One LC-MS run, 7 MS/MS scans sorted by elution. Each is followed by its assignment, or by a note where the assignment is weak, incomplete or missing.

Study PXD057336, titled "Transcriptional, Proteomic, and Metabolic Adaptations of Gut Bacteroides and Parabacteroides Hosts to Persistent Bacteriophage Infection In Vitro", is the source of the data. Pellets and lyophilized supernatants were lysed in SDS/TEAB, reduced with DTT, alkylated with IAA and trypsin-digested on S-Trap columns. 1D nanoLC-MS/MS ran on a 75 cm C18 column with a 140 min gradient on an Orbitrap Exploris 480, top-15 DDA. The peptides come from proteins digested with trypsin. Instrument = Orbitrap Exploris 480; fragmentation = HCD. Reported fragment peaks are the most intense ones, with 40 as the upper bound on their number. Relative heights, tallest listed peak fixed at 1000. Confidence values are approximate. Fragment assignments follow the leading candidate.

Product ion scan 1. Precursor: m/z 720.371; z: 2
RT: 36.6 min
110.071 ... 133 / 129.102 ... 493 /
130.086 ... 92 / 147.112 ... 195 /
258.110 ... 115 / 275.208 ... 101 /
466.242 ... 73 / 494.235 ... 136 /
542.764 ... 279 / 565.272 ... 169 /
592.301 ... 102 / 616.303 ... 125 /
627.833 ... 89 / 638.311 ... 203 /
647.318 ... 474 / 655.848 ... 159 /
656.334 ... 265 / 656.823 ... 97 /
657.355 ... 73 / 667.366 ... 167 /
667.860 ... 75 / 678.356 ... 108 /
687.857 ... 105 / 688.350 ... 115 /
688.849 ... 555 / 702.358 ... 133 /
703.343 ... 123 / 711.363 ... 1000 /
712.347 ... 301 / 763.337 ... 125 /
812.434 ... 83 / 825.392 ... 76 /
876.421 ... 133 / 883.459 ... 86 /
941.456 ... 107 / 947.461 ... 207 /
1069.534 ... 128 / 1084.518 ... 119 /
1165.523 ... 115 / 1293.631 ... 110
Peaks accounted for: 147.112 (y1+), 275.208 (y2+), 941.456 (y8+), 1069.534 (y9+), 655.848 (y12++), 1165.523 (b11+), 1293.631 (b12+), 647.318 (b12++), 129.102 (y1-H2O+), 130.086 (y1-NH3+), 638.311 (b12-H2O++), 711.363 (p-H2O++)
Potential peptides:
#1 EGLAKDEAESLKK + a sodium ion in place of a proton (+21.982 Da) (site open) | low, 40%

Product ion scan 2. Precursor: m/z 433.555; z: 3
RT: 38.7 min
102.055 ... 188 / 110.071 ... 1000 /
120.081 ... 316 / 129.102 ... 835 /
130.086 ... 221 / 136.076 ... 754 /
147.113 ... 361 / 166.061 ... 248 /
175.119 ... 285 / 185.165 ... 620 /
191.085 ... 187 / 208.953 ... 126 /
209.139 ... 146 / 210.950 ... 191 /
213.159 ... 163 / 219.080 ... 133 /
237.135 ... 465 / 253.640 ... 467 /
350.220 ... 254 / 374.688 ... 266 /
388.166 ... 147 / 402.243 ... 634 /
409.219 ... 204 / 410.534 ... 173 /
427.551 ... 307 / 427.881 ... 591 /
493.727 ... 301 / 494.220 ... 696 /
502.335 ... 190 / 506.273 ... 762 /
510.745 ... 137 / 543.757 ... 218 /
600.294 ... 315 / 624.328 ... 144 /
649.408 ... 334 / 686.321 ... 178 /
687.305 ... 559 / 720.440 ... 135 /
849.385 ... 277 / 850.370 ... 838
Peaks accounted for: 175.119 (y1+), 687.305 (y7+), 850.370 (y8+), 494.220 (y9++), 543.757 (y10++), 600.294 (y11++), 213.159 (b2+), 185.165 (a2+), 427.551 (p-H2O+++), 427.881 (p-NH3+++), 209.139 (internal VH-CO), 237.135 (internal VH), 350.220 (internal LVH), 102.055 (E immonium), 110.071 (H immonium), 136.076 (Y immonium)
Potential peptides:
#1 VLVHYGGQ[Ammonia-loss]SAER | moderate, 70%

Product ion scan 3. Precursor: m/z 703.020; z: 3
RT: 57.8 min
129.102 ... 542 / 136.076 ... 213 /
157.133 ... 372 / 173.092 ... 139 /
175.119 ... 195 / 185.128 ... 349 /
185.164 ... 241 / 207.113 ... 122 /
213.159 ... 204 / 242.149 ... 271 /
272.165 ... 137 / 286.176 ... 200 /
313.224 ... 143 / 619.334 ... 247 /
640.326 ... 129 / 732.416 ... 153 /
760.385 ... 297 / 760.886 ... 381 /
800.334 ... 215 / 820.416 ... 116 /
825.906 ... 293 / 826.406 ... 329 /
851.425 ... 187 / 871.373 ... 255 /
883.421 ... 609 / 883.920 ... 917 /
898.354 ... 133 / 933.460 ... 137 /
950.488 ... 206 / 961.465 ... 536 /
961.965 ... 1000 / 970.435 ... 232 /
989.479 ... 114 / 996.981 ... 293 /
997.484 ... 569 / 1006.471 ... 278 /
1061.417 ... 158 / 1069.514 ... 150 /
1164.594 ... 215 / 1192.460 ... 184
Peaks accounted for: 175.119 (y1+), 760.385 (y14++), 825.906 (y15++), 883.421 (y16++), 961.465 (y18++), 996.981 (y19++), 185.128 (b2+), 242.149 (b3+), 157.133 (a2+), 760.886 (y14++ iso1), 826.406 (y15++ iso1), 883.920 (y16++ iso1), 961.965 (y18++ iso1), 997.484 (y19++ iso1)
Potential peptides:
#1 IAGVDMSQTSSRPGATMQIR with an M+1 precursor | high, 90%
Modified residues: none
Calculated monoisotopic mass: 2105.0358 Da
Backbone bonds with an ion: 7 of 19
Order not fixed by the main ion series: S7-I19

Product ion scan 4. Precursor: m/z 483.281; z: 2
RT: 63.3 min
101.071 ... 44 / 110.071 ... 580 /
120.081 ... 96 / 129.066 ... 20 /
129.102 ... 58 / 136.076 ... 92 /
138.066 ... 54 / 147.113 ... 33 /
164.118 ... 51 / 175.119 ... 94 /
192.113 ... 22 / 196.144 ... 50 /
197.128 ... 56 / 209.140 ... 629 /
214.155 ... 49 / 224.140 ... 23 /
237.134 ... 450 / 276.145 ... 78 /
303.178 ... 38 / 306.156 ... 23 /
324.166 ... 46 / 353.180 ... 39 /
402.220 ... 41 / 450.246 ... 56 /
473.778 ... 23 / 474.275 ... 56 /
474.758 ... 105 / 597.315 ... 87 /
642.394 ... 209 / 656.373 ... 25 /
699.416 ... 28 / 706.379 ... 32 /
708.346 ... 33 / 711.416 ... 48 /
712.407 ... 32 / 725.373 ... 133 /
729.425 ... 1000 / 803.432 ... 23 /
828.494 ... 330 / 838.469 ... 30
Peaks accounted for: 175.119 (y1+), 642.394 (y6+), 729.425 (y7+), 828.494 (y8+), 237.134 (b2+), 324.166 (b3+), 711.416 (y7-H2O+), 306.156 (b3-H2O+), 209.140 (a2+), 474.275 (p-H2O++), 110.071 (H immonium)
Potential peptides:
#1 HVSPSIGIR | very high, 98%
Modified residues: none
Calculated monoisotopic mass: 964.5454 Da
Backbone bonds with an ion: 4 of 8
Termini: one end was not made by the enzyme
Order not fixed by the main ion series: P4-I8

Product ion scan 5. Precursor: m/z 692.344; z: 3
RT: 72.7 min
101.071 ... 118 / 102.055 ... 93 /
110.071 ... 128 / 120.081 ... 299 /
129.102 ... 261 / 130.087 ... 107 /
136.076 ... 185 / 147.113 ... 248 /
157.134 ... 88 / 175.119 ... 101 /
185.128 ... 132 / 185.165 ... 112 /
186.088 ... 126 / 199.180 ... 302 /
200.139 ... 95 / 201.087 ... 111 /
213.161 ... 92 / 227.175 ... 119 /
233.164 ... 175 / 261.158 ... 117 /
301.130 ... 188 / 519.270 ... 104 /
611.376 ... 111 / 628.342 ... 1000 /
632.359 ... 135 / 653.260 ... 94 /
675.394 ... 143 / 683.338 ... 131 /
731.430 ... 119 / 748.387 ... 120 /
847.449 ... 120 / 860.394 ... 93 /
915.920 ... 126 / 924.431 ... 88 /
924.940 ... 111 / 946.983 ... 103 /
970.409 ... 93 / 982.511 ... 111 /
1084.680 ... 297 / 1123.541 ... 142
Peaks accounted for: 147.113 (y1+), 860.394 (y14++), 924.431 (y15++), 227.175 (b2+), 519.270 (b9++), 129.102 (y1-H2O+), 130.087 (y1-NH3+), 915.920 (y15-NH3++), 199.180 (a2+), 101.071 (Q immonium), 102.055 (E immonium), 110.071 (H immonium), 120.081 (F immonium), 924.940 (y15++ iso1)
Potential peptides:
#1 LLQSVEEHTPEM[Oxidation]QEFIK with an M+1 precursor | moderate, 80%

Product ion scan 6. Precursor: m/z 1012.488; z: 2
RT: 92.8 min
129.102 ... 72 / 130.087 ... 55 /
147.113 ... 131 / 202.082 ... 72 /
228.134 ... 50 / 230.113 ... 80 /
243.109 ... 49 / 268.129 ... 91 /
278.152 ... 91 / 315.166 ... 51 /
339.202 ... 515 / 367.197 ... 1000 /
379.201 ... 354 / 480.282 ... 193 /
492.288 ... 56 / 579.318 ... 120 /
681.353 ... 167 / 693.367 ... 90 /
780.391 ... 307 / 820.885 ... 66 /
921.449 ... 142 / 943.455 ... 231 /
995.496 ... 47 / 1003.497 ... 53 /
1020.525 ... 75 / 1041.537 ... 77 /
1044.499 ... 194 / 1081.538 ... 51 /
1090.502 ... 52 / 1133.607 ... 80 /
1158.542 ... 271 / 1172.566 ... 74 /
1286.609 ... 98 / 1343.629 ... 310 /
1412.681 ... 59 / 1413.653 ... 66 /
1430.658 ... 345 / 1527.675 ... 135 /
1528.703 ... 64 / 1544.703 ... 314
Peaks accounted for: 147.113 (y1+), 278.152 (y2+), 379.201 (y3+), 492.288 (y4+), 579.318 (y5+), 693.367 (y6+), 780.391 (y7+), 943.455 (y8+), 1044.499 (y9+), 1158.542 (y10+), 1286.609 (y11+), 1343.629 (y12+), 1430.658 (y13+), 1544.703 (y14+), 268.129 (b3+), 367.197 (b4+), 480.282 (b5+), 681.353 (b7+), 129.102 (y1-H2O+), 130.087 (y1-NH3+), 1527.675 (y14-NH3+), 820.885 (y15-NH3++), 339.202 (a4+), 202.082 (internal NS), 228.134 (internal LN), 243.109 (internal QN), 315.166 (internal LNS)
Potential peptides:
#1 LN[Ammonia-loss]GVLNSGQNTYSNSITMK | low, 50%

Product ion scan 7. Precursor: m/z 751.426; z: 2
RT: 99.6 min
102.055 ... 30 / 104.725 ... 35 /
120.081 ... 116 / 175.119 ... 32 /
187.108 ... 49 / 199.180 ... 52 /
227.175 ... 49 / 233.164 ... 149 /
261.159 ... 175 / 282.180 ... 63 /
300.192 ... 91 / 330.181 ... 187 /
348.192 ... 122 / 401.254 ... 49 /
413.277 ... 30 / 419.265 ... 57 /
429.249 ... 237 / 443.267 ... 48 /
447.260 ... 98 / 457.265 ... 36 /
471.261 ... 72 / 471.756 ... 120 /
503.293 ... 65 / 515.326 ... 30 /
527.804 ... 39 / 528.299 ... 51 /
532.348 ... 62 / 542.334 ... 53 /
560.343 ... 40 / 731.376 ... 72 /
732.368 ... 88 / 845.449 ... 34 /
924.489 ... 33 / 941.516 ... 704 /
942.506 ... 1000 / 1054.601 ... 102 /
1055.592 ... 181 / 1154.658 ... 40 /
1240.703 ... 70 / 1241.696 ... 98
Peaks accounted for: 175.119 (y1+), 503.293 (y4+), 732.368 (y7+), 845.449 (y8+), 942.506 (y9+), 471.756 (y9++), 1055.592 (y10+), 528.299 (y10++), 1154.658 (y11+), 1241.696 (y12+), 261.159 (b2+), 348.192 (b3+), 447.260 (b4+), 560.343 (b5+), 924.489 (y9-H2O+), 330.181 (b3-H2O+), 429.249 (b4-H2O+), 542.334 (b5-H2O+), 233.164 (a2+), 419.265 (a4+), 532.348 (a5+), 187.108 (internal SV), 282.180 (internal LSV-H2O), 300.192 (internal LSV), 413.277 (internal LSVL), 120.081 (F immonium)
Potential peptides:
#1 FLSVLPLGGN[Deamidated]NITR | high, 90%
Modified residues: deamidation on N10
Calculated monoisotopic mass: 1500.8300 Da
Backbone bonds with an ion: 8 of 13
Taxon: Bacteroides intestinalis
Order not fixed by the main ion series: F1-L2, G8-N10, N11-T13